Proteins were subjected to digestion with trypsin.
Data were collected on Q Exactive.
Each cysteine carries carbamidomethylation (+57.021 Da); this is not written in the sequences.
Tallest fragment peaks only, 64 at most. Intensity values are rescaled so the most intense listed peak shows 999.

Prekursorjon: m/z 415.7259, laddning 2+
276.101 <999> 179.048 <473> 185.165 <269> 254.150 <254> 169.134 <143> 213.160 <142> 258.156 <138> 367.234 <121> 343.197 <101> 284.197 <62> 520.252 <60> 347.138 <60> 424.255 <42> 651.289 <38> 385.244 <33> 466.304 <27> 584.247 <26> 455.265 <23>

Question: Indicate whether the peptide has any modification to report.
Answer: No, nothing to report.

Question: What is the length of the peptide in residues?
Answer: Residues: 8.

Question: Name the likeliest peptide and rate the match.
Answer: IVATVAPC [very high, 99%]

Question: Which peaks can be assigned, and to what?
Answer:
179.048  y1+
276.101  y2+
347.138  y3+
213.160  b2+
284.197  b3+
385.244  b4+
367.234  b4-H2O+
466.304  b5-H2O+
185.165  a2+
343.197  internal ATVA

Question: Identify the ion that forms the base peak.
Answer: At m/z 276.101 the ion is y2+, which denotes the last 2 residues (PC), charge 1+.

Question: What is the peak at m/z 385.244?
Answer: m/z 385.244 represents b4+, namely the first 4 residues (IVAT), charge 1+.